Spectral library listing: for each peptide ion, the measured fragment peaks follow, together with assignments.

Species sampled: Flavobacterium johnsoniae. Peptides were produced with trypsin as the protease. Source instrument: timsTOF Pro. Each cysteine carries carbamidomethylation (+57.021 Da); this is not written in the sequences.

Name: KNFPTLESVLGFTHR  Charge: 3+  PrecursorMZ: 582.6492
262.163 7
283.111 9
294.179 11
413.225 13 y3
446.728 7
450.233 17 b8-H2O^2+
459.255 6
465.288 7
466.234 8
507.586 8
528.281 12
560.291 14 y4
567.278 55
571.324 6
588.318 12 b5
594.225 7
599.299 13 y5-H2O
617.314 100 y5
628.017 9
675.349 8
678.861 11 y12^2+
679.374 9
680.363 57
684.335 11
684.359 8
701.401 15 b6
730.397 49 y6
732.407 8
830.462 8
848.415 9
866.426 8
867.440 9
904.422 49
905.452 8
917.473 7 b8
964.437 7
981.470 84
998.539 7 b9-H2O
1016.540 12 b9
1051.496 44
Probability correct: 0.99

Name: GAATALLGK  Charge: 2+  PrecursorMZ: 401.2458
244.130 19 int AAT
317.216 100 y3
320.795 31
322.192 23
329.219 26
372.137 30
385.217 28
390.250 11
430.302 90 y4
502.353 64
562.330 14
602.388 39 y6
672.365 20
673.433 96 y7
Probability correct: 0.99